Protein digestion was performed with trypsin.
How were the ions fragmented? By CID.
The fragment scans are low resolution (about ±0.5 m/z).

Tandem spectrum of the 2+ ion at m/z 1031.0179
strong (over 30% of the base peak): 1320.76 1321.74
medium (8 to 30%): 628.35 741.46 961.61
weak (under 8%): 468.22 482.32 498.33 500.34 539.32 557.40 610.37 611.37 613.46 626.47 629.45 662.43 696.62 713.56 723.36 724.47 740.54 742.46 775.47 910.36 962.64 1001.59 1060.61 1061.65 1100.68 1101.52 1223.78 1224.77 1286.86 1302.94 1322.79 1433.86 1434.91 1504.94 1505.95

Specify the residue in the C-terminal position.
Arginine (R).

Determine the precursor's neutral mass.
Using (m/z − 1.00728) × 2, the mass is 2060.021 Da.

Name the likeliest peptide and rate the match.
EIQDAAIPYVWIQTEER
Conf.: near certain
Runners-up: none

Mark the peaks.
b(4)-H2O (468.22), b(5)-H2O (539.32), b(5) (557.40), b(6)-H2O (610.37), b(6) (628.35), b(6) M+1 (629.45), y(5) (662.43), b(7)-H2O (723.36), b(7) (741.46), b(7) M+1 (742.46), y(6) (775.47), y(7) (961.61), y(7) M+1 (962.64), b(9) (1001.59), y(8) (1060.61), y(8) M+1 (1061.65), b(10) (1100.68), b(10) M+1 (1101.52), y(10) (1320.76), y(10) M+1 (1321.74), y(11) (1433.86), y(11) M+1 (1434.91), y(12) (1504.94), y(12) M+1 (1505.95)

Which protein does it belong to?
DNA-directed RNA polymerase subunit beta (rpoB, A0A1M5ZRY5, Butyrivibrio fibrisolvens), residues 321 to 337.

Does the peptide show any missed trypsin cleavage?
No site was missed.

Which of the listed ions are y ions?
y5, y6, y7, y8, y10, y11 and y12.